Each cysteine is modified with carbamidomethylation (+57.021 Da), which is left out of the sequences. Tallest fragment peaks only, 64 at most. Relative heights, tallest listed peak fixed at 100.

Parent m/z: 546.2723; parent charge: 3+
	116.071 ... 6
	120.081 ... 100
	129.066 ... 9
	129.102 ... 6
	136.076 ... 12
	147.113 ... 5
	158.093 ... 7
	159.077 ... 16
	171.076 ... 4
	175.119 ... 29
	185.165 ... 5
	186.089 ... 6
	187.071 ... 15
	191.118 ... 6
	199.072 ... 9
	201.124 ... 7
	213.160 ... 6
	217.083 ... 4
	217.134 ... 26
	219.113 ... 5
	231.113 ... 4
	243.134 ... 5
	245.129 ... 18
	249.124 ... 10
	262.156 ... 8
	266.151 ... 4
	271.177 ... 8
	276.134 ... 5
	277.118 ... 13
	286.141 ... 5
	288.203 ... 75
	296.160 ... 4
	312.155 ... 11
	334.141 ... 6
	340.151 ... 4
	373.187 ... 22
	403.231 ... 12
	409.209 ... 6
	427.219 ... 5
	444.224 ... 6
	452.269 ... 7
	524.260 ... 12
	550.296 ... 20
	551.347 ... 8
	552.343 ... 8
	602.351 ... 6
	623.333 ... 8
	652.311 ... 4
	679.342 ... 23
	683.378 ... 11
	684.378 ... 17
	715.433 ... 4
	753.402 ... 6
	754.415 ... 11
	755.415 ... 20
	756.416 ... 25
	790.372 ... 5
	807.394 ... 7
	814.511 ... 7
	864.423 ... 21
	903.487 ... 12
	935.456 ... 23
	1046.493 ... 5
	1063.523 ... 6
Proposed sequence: ESLPFQAGQEFDLR
Confidence in the match: almost certain
Modified residues: none; Formula: C73H109N19O24; Error: +3.5 ppm; Explained intensity: 63%; Cleavages seen: 11 of 13; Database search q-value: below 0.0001; Neutral mass: 1635.795 Da; Stretches of unproven order: E1-S2, L3-P4
Annotation: 120.081 -> immonium F; 129.066 -> AG internal; 158.093 -> y1-NH3; 175.119 -> y1; 186.089 -> GQ internal; 199.072 -> b2-H2O; 201.124 -> SL internal; 217.083 -> b2; 217.134 -> PF-CO internal; 245.129 -> PF internal; 249.124 -> EF-CO internal; 271.177 -> y2-NH3; 276.134 -> FQ internal; 277.118 -> EF internal; 288.203 -> y2; 312.155 -> b3-H2O; 373.187 -> PFQ internal; 403.231 -> y3; 409.209 -> b4-H2O; 427.219 -> b4; 444.224 -> PFQA internal; 550.296 -> y4; 679.342 -> y5; 790.372 -> y6-NH3; 807.394 -> y6; 864.423 -> y7; 935.456 -> y8; 1046.493 -> y9-NH3; 1063.523 -> y9

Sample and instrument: Digestion was done with trypsin. Method used for fragmentation: HCD.